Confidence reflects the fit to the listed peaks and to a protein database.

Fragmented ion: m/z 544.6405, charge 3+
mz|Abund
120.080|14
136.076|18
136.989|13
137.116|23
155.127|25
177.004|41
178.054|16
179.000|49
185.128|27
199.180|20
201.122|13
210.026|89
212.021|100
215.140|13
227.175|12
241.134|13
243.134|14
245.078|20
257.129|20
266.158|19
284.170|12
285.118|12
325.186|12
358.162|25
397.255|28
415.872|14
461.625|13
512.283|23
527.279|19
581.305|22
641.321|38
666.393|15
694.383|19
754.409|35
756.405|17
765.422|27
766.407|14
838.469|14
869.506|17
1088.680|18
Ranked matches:
1. TK(+8)LDDLALLEDLEK(+8) (99%)
Modifications: a heavy SILAC label on K2 and a heavy SILAC label on K14
Molecular formula: C59[13C]12H122N12[15N]4O26
Monoisotopic mass: 1630.9000 Da
Share of listed intensity explained: 33%
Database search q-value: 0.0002
From protein: Serine/threonine-protein kinase PRP4 homolog (PRP4K, Q13523)
Protein positions: 98-111
Taxon: Homo sapiens
Observed mass: 1630.900 Da
Explained peaks: y1-H2O (137.116) | y1 (155.127) | y2-H2O (266.158) | y2 (284.170) | int(LED) (358.162) | y3 (397.255) | y4 (512.283) | b5 (581.305) | y5 (641.321) | a6 (666.393) | b6 (694.383) | y6 (754.409) | b7 (765.422)

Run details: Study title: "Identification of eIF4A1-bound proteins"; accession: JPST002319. The sample comes from Homo sapiens. SILAC labelling (light naive, heavy SBP-eIF4A1); streptavidin pulldown from lysates; pulldowns pooled; LC-MS/MS on Q Exactive. The proteins had been digested by trypsin. Measured on Q Exactive.